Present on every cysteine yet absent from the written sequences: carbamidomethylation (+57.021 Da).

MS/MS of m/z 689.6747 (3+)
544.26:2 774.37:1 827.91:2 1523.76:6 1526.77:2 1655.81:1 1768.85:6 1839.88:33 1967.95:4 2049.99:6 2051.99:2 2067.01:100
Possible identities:
  VQANMGAK(+86.04)NHGVVMPDANK (very low, 35%)
Observed mass: 2066.002 Da
Matched peaks:
- 774.37: y7
- 827.91: y15++
- 1768.85: y16
- 1839.88: y17
- 1967.95: y18
- 544.26: b5
- 1523.76: b14
- 2067.01: p

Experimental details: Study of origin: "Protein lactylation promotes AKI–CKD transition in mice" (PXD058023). The analysed material came from Mus musculus. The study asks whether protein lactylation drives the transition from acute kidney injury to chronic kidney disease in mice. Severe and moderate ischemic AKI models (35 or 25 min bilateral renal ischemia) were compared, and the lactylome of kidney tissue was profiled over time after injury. Conditions of this sample: material: kidney. The digestion used trypsin. What were the spectra measured on? timsTOF Pro. Charge deconvolution was applied to those fragments whose charge was readable.